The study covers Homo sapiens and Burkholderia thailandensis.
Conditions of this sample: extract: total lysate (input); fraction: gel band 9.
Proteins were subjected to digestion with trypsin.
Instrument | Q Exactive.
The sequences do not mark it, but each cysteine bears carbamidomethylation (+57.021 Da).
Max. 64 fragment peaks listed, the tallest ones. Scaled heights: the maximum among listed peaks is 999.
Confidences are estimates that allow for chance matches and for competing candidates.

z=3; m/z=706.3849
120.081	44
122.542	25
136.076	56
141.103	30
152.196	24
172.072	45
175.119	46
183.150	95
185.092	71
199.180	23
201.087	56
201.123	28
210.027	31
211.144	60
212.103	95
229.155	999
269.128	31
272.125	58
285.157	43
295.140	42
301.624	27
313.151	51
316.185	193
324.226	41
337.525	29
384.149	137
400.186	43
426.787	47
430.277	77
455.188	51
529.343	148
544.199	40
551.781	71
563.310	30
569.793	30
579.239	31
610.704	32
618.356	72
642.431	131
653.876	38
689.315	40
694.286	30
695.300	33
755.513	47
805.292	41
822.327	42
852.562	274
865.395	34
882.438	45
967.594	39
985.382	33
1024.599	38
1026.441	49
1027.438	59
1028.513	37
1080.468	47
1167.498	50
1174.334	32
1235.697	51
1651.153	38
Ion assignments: 172.07 is b2 | 175.12 is y1 | 285.16 is b3 | 295.14 is int(PNT-H2O) | 313.15 is int(PNT) | 324.23 is int(PLL) | 384.15 is int(PNGD) | 400.19 is b4 | 426.79 is y8++ | 430.28 is y4 | 529.34 is y5 | 618.36 is y12++ | 642.43 is y6 | 653.88 is y13++ | 695.30 is b7-NH3 | 755.51 is y7 | 852.56 is y8 | 865.40 is b9-NH3 | 882.44 is b9 | 967.59 is y9 | 1024.60 is y10 | 1235.70 is y12
Peptide matches:
  NGLDPNTVAPNGDPLLVIAAR - 0.99
Modified residues: none
Calculated mass: 2116.1277 Da
Cleavages seen: 13 of 20
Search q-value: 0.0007
Protein's organism: Burkholderia thailandensis